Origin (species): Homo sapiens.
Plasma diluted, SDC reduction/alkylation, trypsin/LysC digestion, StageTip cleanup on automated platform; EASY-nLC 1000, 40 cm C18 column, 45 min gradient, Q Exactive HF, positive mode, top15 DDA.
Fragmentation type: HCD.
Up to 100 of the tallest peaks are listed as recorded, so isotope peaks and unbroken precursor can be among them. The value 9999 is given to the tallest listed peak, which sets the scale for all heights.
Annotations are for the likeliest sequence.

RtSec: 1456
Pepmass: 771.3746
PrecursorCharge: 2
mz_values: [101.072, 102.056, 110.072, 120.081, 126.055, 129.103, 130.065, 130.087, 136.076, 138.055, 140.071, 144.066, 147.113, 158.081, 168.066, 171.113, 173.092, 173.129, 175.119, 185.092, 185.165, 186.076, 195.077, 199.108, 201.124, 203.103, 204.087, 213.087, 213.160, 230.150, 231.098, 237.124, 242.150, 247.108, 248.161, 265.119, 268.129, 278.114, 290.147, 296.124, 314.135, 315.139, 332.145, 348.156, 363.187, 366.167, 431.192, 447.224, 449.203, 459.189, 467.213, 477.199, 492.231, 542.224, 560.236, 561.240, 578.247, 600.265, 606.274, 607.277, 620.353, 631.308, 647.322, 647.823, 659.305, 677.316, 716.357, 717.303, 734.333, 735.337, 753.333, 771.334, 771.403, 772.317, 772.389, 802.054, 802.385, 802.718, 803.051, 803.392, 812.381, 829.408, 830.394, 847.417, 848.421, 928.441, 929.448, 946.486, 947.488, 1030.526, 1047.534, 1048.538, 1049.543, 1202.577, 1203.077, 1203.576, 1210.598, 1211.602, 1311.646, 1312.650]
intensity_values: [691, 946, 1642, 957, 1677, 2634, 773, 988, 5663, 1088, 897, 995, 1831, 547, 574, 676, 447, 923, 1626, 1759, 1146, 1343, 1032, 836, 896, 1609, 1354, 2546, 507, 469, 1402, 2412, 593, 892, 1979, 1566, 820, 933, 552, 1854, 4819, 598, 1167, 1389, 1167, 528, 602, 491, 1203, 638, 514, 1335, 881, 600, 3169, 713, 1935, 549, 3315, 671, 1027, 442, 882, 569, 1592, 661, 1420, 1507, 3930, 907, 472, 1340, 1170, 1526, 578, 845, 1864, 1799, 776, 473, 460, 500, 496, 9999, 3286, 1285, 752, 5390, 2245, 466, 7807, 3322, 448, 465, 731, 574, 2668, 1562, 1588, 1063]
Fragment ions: 147.113: y1 +K; 248.161: y2 +T; 363.187: y3 +D; 492.231: y4 +E; 606.274: y5 +N; 734.333: y6 +Q; 847.417: y7 +L; 946.486: y8 +V; 1047.534: y9 +T; 1210.598: y10 +Y; 1311.646: y11 +T; 231.098: b2 +ET; 332.145: b3 +T; 129.103: y1-18; 130.087: y1-17; 230.150: y2-18; 717.303: y6-17; 829.408: y7-18; 830.394: y7-17; 647.322: y11-18^2; 213.087: b2-18; 314.135: b3-18; 477.199: b4-18; 578.247: b5-18; 677.316: b6-18; 102.056: a1; 203.103: a2; 173.129: TV-28 internal; 185.165: VL-28 internal; 201.124: TV internal; 213.160: VL internal; 237.124: TY-28 internal; 242.150: LQ internal; 247.108: TY-18 internal; 265.119: TY internal; 348.156: TTY-18 internal; 366.167: TTY internal; 467.213: TTYT internal; 101.072: Imm-Q; 136.076: Imm-Y; 315.139: b3-18 13C; 607.277: y5 13C; 647.823: y11-18^2 13C; 735.337: y6 13C; 848.421: y7 13C; 947.488: y8 13C; 1048.538: y9 13C; 1049.543: y9 13C2; 1211.602: y10 13C; 1312.650: y11 13C
Best hit: ETTYTVLQNEDTK, probability 99%
Molecular formula: C65H104N16O27; Monoisotopic mass: 1540.7257 Da; Error: +5.8 ppm; Organism: Homo sapiens; Precursor neutral mass: 1540.735 Da